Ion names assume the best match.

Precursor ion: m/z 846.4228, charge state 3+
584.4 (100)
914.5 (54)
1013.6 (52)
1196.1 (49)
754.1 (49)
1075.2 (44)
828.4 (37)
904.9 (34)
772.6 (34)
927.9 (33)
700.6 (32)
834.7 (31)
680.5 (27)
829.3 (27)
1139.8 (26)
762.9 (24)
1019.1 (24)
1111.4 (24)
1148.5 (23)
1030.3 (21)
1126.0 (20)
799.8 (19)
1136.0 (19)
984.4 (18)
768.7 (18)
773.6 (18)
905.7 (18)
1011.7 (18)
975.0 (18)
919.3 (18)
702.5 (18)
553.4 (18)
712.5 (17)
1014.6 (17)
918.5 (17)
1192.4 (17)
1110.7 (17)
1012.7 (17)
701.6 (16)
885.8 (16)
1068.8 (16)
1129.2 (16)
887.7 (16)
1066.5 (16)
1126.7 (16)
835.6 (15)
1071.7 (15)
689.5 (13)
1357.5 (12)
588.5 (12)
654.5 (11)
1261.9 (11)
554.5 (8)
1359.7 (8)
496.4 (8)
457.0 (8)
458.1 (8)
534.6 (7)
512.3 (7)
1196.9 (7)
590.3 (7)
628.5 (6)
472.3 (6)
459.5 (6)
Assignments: 496.4 y4, 553.4 y5, 554.5 y5 M+1, 680.5 b12-H2O(2+), 689.5 b12(2+), 700.6 y6, 701.6 y6 M+1, 754.1 b13-H2O(2+), 762.9 b13(2+), 799.8 y7, 914.5 y8, 919.3 b16(2+), 1013.6 y9, 1014.6 y9 M+1, 1030.3 y18(2+), 1126.7 b20-H2O(2+), 1136.0 b20(2+), 1148.5 b10, 1192.4 b21(2+)
Call: VYSEPSNEIEQTFVDVFGEVLK(+8.01) (confidence 90%)
Mods: a heavy SILAC label on K22 | Elemental formula: C109[13C]6H173N23[15N]2O39 | Calculated monoisotopic mass: 2536.2464 Da | Precursor mass error: +0.0 ppm | Cleavages seen: 11 of 21 | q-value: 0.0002 | Organism: Staphylococcus aureus | Neutral mass: 2536.247 Da

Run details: Sample: Staphylococcus aureus subsp. aureus str. Newman. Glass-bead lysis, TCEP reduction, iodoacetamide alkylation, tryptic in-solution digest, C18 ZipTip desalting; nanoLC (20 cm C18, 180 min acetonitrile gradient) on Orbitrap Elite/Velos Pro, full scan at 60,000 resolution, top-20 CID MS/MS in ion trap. The sample was digested using trypsin. Low-resolution MS/MS; allow 0.5 m/z on fragment masses.